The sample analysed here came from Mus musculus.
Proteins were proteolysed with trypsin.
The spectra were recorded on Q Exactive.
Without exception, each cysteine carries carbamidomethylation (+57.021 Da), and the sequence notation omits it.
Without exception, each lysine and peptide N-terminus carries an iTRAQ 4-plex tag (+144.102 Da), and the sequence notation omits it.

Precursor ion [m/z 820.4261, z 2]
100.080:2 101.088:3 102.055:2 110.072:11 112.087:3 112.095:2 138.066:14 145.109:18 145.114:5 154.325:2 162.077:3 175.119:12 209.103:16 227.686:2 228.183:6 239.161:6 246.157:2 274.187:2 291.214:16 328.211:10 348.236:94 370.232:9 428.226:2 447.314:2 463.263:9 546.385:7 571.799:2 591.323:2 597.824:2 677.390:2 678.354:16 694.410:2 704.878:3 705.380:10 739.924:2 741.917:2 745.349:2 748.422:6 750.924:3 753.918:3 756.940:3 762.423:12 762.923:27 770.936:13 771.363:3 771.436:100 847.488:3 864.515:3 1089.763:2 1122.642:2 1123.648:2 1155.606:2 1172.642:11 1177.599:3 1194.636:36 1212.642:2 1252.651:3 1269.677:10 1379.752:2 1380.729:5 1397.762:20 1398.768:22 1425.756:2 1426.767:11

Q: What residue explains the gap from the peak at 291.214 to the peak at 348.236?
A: The spacing of 57.022 matches glycine (G), whose residue mass is 57.021.

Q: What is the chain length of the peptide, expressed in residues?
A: 12 amino acid residues.

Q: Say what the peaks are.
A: {"291.214": "y1 +K", "348.236": "y2 +G", "463.263": "y3 +D", "591.323": "y4 +Q", "1172.642": "y10", "678.354": "b4", "1177.599": "b9", "274.187": "y1-NH3", "1155.606": "y10-NH3", "370.232": "b2-H3PO4", "694.410": "b5-H3PO4", "864.515": "b7-H3PO4", "1194.636": "b10-H3PO4", "597.824": "b10-H3PO4 2+", "771.436": "prec-H3PO4 2+", "112.087": "immonium R-NH3", "145.109": "cleaved tag"}

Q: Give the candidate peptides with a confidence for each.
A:
1. S(+79.97)RPLNAVSQDGK	99%

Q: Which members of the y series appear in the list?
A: y1, y2, y3, y4 and y10.

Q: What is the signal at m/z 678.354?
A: The signal at m/z 678.354 is annotated b4: the first 4 residues (SRPL), charge 1+.